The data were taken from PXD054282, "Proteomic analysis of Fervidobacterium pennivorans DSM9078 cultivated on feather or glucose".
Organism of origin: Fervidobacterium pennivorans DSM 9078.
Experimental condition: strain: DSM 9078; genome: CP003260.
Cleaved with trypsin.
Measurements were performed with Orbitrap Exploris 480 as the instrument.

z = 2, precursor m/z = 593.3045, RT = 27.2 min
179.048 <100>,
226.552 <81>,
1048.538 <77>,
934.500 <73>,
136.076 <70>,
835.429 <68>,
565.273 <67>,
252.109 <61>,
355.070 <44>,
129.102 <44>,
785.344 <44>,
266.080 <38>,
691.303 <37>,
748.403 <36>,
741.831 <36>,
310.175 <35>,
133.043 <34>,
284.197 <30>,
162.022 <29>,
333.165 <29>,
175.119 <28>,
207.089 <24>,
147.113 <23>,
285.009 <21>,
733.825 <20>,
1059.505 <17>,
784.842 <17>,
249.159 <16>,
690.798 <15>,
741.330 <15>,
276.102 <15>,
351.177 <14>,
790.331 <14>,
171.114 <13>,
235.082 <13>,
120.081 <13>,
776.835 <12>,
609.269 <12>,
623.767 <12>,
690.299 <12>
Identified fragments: y1 +R 175.119, y6 748.403, y7 +S 835.429, y8 +V 934.500, y9 +N 1048.538, b2 +HN 252.109, b3 +V 351.177, b2-17 235.082, b3-18 333.165, Imm-Y 136.076
Suggested sequence: HNVSPIEAYR, probability 99%
Modifications: none
Monoisotopic mass: 1184.5938 Da
Share of listed intensity explained: 35%
Backbone bonds with an ion: 5 of 9
Taxon: Fervidobacterium pennivorans
Measured neutral mass: 1184.594 Da